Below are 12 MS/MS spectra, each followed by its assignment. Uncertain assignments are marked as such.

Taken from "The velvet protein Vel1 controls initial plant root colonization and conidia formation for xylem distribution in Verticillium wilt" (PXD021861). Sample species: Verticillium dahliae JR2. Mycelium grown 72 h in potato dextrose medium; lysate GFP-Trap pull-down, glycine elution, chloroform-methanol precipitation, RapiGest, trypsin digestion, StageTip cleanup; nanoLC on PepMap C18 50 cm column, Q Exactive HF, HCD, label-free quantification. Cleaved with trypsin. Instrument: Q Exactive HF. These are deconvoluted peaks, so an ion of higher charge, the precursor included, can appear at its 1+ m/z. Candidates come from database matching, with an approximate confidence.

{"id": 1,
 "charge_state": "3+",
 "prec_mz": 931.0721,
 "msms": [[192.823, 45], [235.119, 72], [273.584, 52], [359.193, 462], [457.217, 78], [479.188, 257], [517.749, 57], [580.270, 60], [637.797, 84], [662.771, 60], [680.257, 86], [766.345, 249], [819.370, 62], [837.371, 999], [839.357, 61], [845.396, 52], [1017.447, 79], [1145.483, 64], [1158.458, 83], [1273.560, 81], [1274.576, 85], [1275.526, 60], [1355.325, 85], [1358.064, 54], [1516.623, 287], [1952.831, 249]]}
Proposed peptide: DGQRPPDNHQQPGSADHDPHEDPDK as its M+2 isotope (confidence 90%)
Calculated mass: 2788.1822 Da | Bond coverage: 7 of 24 | Neutral mass: 2790.194 Da (M+2 peak) | Order not fixed by the main ion series: D1-R4, P5-D7, N8-H9, P12-S14, A15-D18, P19-D22, P23-K25
Assignments:
359.193  y(3)
837.371  y(7)
1275.526  y(11)
1516.623  y(14)
457.217  b(4)
766.345  b(7)
1017.447  b(9)
1273.560  b(11)
1952.831  b(18)
819.370  y(7)-H2O
235.119  internal PH
479.188  internal DPHE

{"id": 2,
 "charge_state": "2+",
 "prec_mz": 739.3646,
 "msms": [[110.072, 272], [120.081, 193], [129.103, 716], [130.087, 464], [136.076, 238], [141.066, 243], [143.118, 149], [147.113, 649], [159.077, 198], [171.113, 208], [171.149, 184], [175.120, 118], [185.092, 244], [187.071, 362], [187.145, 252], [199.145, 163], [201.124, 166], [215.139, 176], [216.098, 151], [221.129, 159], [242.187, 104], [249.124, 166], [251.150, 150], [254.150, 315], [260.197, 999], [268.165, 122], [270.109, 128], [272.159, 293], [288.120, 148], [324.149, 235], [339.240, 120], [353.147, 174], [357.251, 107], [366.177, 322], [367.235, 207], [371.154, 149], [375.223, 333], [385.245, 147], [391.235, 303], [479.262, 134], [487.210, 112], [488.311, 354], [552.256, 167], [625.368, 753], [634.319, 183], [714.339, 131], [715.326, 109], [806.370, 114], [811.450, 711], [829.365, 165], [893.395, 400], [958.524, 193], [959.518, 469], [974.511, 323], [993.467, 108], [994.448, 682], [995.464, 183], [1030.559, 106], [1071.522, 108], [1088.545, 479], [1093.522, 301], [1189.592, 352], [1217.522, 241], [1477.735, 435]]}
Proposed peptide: ADTTNYWHLDLK as its M+1 isotope (confidence 99%)
Calculated mass: 1475.7045 Da | Bond coverage: 10 of 11 | Neutral mass: 1476.715 Da (M+1 peak) | Order not fixed by the main ion series: A1-D2
Assignments:
147.113  y(1)
260.197  y(2)
375.223  y(3)
488.311  y(4)
625.368  y(5)
811.450  y(6)
974.511  y(7)
1088.545  y(8)
1189.592  y(9)
187.071  b(2)
288.120  b(3)
1217.522  b(10)
129.103  y(1)-H2O
130.087  y(1)-NH3
242.187  y(2)-H2O
1071.522  y(8)-NH3
270.109  b(3)-H2O
371.154  b(4)-H2O
159.077  a(2)
216.098  internal TN
251.150  internal HL
324.149  internal WH
366.177  internal HLD
479.262  internal HLDL
487.210  internal YWH
552.256  internal WHLD
110.072  immonium H
136.076  immonium Y

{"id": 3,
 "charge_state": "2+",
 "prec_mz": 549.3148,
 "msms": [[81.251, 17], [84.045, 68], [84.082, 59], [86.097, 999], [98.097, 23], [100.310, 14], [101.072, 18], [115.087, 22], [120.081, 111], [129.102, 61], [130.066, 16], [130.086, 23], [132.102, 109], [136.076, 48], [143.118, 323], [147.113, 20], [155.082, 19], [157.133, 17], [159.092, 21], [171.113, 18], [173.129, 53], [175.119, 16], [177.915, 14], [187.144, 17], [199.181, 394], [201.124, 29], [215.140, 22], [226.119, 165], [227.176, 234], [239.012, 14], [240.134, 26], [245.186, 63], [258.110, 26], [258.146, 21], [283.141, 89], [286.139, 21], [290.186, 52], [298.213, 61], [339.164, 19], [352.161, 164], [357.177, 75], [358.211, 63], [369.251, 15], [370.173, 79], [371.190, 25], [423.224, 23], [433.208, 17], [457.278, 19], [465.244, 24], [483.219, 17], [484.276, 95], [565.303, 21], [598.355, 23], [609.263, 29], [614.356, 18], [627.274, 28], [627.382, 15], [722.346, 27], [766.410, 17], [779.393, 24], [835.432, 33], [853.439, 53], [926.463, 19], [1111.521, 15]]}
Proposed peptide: IIAADPQGSIL (confidence 99%)
Calculated mass: 1096.6128 Da | Bond coverage: 7 of 10 | From protein: Cystathionine beta-synthase (BJF96_g3235, A0A444RSI8) | Organism: Verticillium dahliae | Neutral mass: 1096.615 Da | Order not fixed by the main ion series: P6-G8
Assignments:
132.102  y(1)
245.186  y(2)
614.356  y(6)
227.176  b(2)
298.213  b(3)
369.251  b(4)
484.276  b(5)
766.410  b(8)
853.439  b(9)
835.432  b(9)-H2O
199.181  a(2)
173.129  internal SI-CO
201.124  internal SI
226.119  internal PQ
240.134  internal GSI-H2O
258.110  internal AAD
258.146  internal GSI
283.141  internal PQG
370.173  internal PQGS
371.190  internal IAAD
84.045  immonium Q-NH3
86.097  immonium L/I
101.072  immonium Q

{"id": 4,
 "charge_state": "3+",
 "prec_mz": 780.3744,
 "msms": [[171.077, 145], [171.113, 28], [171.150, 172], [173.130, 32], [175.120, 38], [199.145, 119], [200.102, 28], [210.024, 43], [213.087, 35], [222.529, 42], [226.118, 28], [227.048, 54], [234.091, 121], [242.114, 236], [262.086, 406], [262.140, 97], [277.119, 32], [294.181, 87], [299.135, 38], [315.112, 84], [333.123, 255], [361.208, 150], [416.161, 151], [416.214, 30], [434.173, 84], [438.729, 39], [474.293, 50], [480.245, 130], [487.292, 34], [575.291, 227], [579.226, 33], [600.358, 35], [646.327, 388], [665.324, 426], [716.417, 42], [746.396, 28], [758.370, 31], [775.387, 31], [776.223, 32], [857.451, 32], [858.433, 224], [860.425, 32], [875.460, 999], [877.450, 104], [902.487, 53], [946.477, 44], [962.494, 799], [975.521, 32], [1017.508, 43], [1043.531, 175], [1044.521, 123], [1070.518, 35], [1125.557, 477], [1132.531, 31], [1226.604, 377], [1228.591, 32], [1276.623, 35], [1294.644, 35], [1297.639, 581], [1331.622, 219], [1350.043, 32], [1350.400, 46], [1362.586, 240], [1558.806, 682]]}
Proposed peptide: KSSALSSNTVDDDDGEELIVDK as its M+2 isotope (confidence 90%)
Calculated mass: 2336.0867 Da | Bond coverage: 11 of 21 | Neutral mass: 2338.101 Da (M+2 peak) | Order not fixed by the main ion series: K1-L5, S6-N8, G15-E16, E17-L18, D21-K22
Assignments:
262.140  y(2)
361.208  y(3)
474.293  y(4)
716.417  y(6)
902.487  y(8)
1017.508  y(9)
1132.531  y(10)
1362.586  y(12)
487.292  b(5)
775.387  b(8)
438.729  b(9)²⁺
975.521  b(10)
758.370  b(8)-NH3
858.433  b(9)-H2O

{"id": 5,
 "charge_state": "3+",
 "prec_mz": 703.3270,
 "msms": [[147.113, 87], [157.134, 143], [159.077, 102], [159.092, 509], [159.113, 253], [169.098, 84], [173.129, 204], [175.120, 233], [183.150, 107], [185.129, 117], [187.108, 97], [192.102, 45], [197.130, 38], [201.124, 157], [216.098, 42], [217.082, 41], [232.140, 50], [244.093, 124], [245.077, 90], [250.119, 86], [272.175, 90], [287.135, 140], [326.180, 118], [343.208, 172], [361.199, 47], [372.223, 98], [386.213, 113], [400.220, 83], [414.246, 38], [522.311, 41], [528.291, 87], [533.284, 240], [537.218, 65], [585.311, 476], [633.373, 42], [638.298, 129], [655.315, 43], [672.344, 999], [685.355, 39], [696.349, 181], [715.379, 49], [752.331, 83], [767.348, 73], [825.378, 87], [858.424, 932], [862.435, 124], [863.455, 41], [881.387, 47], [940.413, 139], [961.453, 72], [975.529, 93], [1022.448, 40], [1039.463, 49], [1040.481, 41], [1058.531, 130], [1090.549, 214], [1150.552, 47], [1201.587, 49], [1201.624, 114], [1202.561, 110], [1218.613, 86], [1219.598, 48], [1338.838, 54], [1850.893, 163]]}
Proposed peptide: SLSPKDEFYGTNENYWR as its M+2 isotope (confidence 90%)
Calculated mass: 2104.9490 Da | Bond coverage: 7 of 16 | Neutral mass: 2106.959 Da (M+2 peak) | Order not fixed by the main ion series: S1-L2, S3-Y9, G10-T11, N14-Y15
Assignments:
175.120  y(1)
361.199  y(2)
638.298  y(4)
767.348  y(5)
881.387  y(6)
1039.463  y(8)
201.124  b(2)
1022.448  y(8)-NH3
173.129  a(2)
159.092  immonium W

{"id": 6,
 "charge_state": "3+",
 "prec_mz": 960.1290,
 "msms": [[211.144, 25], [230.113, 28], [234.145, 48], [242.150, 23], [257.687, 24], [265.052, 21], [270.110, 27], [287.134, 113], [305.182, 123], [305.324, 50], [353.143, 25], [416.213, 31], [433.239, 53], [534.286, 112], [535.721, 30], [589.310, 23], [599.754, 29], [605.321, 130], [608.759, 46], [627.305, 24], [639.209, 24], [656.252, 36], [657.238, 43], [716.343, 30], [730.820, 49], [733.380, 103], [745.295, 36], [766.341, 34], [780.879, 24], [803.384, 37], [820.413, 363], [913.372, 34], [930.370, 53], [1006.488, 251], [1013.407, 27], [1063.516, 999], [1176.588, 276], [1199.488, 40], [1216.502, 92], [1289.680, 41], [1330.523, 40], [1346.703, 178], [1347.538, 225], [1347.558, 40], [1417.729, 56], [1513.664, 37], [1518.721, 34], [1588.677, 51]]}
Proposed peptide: QSIDDDAGQTGQMLAGLLGWSQATQASK as its M+1 isotope (confidence 99%)
Calculated mass: 2876.3611 Da | Bond coverage: 17 of 27 | Neutral mass: 2877.365 Da (M+1 peak) | Order not fixed by the main ion series: Q1-A7, G8-Q9, T10-Q12, S27-K28
Assignments:
234.145  y(2)
305.182  y(3)
433.239  y(4)
534.286  y(5)
605.321  y(6)
733.380  y(7)
820.413  y(8)
1006.488  y(9)
1063.516  y(10)
1176.588  y(11)
1289.680  y(12)
1346.703  y(13)
1417.729  y(14)
745.295  b(7)
930.370  b(9)
1216.502  b(12)
1347.538  b(13)
1588.677  b(16)
416.213  y(4)-NH3
716.343  y(7)-NH3
803.384  y(8)-NH3
656.252  b(6)-H2O
657.238  b(6)-NH3
1013.407  b(10)-H2O
1199.488  b(12)-NH3
1330.523  b(13)-NH3
1513.664  b(15)-H2O
230.113  internal QT
242.150  internal LAG
287.134  internal GQT

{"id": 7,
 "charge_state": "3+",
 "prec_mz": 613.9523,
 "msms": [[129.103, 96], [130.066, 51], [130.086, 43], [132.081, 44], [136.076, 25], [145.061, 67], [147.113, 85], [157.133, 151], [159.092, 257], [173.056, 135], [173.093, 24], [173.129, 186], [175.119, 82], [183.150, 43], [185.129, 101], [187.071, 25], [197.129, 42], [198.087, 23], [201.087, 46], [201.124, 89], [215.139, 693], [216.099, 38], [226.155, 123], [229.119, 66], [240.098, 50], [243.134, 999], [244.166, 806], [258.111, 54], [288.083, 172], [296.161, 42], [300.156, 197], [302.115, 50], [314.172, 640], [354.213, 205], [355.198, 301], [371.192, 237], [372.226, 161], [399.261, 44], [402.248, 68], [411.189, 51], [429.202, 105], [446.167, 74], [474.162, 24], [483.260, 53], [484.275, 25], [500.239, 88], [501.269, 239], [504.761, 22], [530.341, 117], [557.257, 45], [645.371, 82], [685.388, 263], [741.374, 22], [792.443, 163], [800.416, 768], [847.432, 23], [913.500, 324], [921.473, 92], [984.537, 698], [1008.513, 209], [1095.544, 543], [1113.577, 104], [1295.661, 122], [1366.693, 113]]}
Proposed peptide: N(deam)GDWASISSEFDKLNR (confidence 95%)
Calculated mass: 1838.8435 Da | Bond coverage: 12 of 15 | From protein: Eukaryotic translation initiation factor 3 subunit C (NIP1, A0A366PA69) | Organism: Verticillium dahliae | Neutral mass: 1838.835 Da | Order not fixed by the main ion series: N1-G2, S6-I7, L14-N15
Assignments:
175.119  y(1)
402.248  y(3)
530.341  y(4)
645.371  y(5)
792.443  y(6)
921.473  y(7)
1008.513  y(8)
504.761  y(8)²⁺
1095.544  y(9)
1295.661  y(11)
1366.693  y(12)
173.056  b(2)
288.083  b(3)
474.162  b(4)
145.061  a(2)
446.167  a(4)
159.092  immonium W

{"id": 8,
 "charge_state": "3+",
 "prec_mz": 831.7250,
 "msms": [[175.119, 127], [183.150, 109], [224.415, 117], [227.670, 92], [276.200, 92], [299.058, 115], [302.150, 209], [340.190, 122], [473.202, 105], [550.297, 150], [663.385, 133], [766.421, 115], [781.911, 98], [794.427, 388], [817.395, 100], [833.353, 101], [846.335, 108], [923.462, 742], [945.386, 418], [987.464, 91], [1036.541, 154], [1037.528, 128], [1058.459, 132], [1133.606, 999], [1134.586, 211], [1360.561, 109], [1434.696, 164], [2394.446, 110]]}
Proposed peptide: NM(ox)GHFVENIGDEPIEMLEVFR as its M+1 isotope (confidence 90%)
Calculated mass: 2491.1512 Da | Bond coverage: 9 of 20 | From protein: Cupin type-1 domain-containing protein (BJF96_g6168, A0A2J8DTG0) | Organism: Verticillium dahliae | Neutral mass: 2492.153 Da (M+1 peak) | Order not fixed by the main ion series: N1-N8, G10-E12, E18-F20
Assignments:
175.119  y(1)
550.297  y(4)
663.385  y(5)
794.427  y(6)
923.462  y(7)
1036.541  y(8)
1133.606  y(9)
1434.696  y(12)
945.386  b(8)
473.202  b(8)²⁺
1058.459  b(9)
340.190  internal EPI

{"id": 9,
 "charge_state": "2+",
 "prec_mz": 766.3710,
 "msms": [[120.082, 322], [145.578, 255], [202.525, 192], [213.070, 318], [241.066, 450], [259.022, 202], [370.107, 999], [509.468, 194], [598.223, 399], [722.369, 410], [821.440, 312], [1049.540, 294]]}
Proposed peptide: C(pyrocam)PELDLVADIEFK (confidence 75%)
Neutral mass: 1530.727 Da
Assignments:
722.369  y(6)
821.440  y(7)
1049.540  y(9)
241.066  b(2)
370.107  b(3)
598.223  b(5)
213.070  a(2)
120.082  immonium F

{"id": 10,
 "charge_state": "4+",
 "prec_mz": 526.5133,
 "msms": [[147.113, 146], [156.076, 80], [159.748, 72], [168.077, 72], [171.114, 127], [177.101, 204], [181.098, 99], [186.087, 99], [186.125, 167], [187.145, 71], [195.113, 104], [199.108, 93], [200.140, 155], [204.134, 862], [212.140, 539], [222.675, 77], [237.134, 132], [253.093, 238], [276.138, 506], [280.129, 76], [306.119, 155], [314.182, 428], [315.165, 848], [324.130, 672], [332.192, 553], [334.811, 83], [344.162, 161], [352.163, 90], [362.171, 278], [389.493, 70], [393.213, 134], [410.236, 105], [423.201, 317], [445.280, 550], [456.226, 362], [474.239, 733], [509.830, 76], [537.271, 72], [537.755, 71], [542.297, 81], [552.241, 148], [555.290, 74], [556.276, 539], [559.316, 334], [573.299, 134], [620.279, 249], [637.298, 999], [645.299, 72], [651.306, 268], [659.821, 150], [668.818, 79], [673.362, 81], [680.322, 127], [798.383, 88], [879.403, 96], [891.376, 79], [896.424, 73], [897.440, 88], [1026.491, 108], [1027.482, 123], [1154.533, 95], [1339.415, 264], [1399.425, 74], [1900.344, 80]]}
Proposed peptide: KM(ox)PTYLADHVEQNNLQGK as its M+1 isotope (confidence 98%)
Calculated mass: 2101.0262 Da | Bond coverage: 10 of 17 | From protein: Acetyl-CoA hydrolase (BJF96_g8443, A0A2J8D1F5) | Organism: Verticillium dahliae | Neutral mass: 2102.024 Da (M+1 peak) | Order not fixed by the main ion series: K1-M2, P3-T4, L6-E11
Assignments:
147.113  y(1)
204.134  y(2)
332.192  y(3)
445.280  y(4)
559.316  y(5)
673.362  y(6)
276.138  b(2)
474.239  b(4)
637.298  b(5)
651.306  b(11)²⁺
186.125  y(2)-H2O
314.182  y(3)-H2O
315.165  y(3)-NH3
542.297  y(5)-NH3
212.140  b(2)-CH4SO
410.236  b(4)-CH4SO
456.226  b(4)-H2O
573.299  b(5)-CH4SO
620.279  b(5)-NH3
171.114  internal PT-CO
181.098  internal PT-H2O
186.087  internal QG
199.108  internal PT
237.134  internal HV
253.093  internal DH
324.130  internal ADH
344.162  internal PTY-H2O
352.163  internal DHV
362.171  internal PTY
423.201  internal ADHV

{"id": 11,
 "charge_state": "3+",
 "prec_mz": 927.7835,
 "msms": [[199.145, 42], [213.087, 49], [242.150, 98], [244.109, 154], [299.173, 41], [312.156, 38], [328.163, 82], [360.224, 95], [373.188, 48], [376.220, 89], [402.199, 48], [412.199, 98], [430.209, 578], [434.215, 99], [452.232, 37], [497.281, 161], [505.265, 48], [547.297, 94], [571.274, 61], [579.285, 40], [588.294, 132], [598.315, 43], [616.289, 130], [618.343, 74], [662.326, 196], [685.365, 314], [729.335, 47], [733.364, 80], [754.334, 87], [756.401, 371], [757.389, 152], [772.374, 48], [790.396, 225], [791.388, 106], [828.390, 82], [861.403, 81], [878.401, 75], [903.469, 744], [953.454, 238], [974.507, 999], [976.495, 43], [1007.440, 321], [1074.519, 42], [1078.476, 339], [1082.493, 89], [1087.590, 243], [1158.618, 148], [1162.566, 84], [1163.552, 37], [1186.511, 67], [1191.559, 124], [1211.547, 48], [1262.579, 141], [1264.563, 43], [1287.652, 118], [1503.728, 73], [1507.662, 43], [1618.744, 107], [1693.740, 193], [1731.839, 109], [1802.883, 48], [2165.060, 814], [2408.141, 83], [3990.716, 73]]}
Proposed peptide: SVWGWPAGHALDSEEAIAFASTHNVK as its M+1 isotope (confidence 99%)
Calculated mass: 2779.3354 Da | Bond coverage: 16 of 25 | From protein: Enoyl reductase (ER) domain-containing protein (BJF96_g9515, A0A2J8BQV4) | Organism: Verticillium dahliae | Neutral mass: 2780.329 Da (M+1 peak) | Order not fixed by the main ion series: S1-W3, P6-H9, S13-E14, S21-T22, N24-K26
Assignments:
360.224  y(3)
497.281  y(4)
685.365  y(6)
756.401  y(7)
903.469  y(8)
452.232  y(8)²⁺
974.507  y(9)
1087.590  y(10)
1158.618  y(11)
1287.652  y(12)
1503.728  y(14)
1618.744  y(15)
1731.839  y(16)
1802.883  y(17)
2165.060  y(21)
2408.141  y(23)
373.188  b(3)
430.209  b(4)
616.289  b(5)
1162.566  b(11)
1693.740  b(16)
1074.519  y(21)-NH3²⁺
412.199  b(4)-H2O
588.294  a(5)
434.215  internal PAGHA
547.297  internal PAGHAL

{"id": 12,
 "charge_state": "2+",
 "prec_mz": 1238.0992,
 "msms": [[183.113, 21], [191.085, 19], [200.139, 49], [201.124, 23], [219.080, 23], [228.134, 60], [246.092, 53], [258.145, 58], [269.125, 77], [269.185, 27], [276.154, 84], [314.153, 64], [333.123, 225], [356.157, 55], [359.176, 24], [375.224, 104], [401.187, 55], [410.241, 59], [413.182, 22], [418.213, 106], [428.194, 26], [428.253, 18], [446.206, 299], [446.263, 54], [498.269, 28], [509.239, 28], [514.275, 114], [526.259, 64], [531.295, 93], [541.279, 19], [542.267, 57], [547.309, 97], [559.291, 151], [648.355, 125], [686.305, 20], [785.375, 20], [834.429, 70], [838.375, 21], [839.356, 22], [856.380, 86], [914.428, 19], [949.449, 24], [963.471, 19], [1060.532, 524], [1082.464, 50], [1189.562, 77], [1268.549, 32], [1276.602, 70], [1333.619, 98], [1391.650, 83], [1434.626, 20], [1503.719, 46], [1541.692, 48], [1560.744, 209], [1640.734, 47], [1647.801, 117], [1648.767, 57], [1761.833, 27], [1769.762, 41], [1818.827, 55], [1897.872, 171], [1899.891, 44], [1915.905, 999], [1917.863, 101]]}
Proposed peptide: ISMNLPGNSGLGGSEPEWTTAVEK as its M+1 isotope (confidence 99%)
Calculated mass: 2473.1795 Da | Bond coverage: 19 of 23 | From protein: HpcH/HpaI aldolase/citrate lyase domain-containing protein (BJF96_g15, A0A2J8CHM9) | Organism: Verticillium dahliae | Neutral mass: 2474.184 Da (M+1 peak) | Order not fixed by the main ion series: I1-S2, M3-N4, L11-G12, E23-K24
Assignments:
276.154  y(2)
375.224  y(3)
446.263  y(4)
547.309  y(5)
648.355  y(6)
834.429  y(7)
963.471  y(8)
1060.532  y(9)
1189.562  y(10)
1276.602  y(11)
1333.619  y(12)
1503.719  y(14)
1560.744  y(15)
1647.801  y(16)
1761.833  y(17)
1818.827  y(18)
1915.905  y(19)
201.124  b(2)
446.206  b(4)
559.291  b(5)
914.428  b(9)
1640.734  b(17)
258.145  y(2)-H2O
428.253  y(4)-H2O
1897.872  y(19)-H2O
949.449  y(19)-H2O²⁺
183.113  b(2)-H2O
314.153  b(3)-H2O
428.194  b(4)-H2O
541.279  b(5)-H2O
542.267  b(5)-NH3
418.213  a(4)
531.295  a(5)
191.085  internal SM-CO
200.139  internal NL-CO
219.080  internal SM
228.134  internal NL
246.092  internal MN
269.125  internal PGN
333.123  internal SMN
356.157  internal PGNS
359.176  internal MNL
413.182  internal PEW
526.259  internal PGNSGL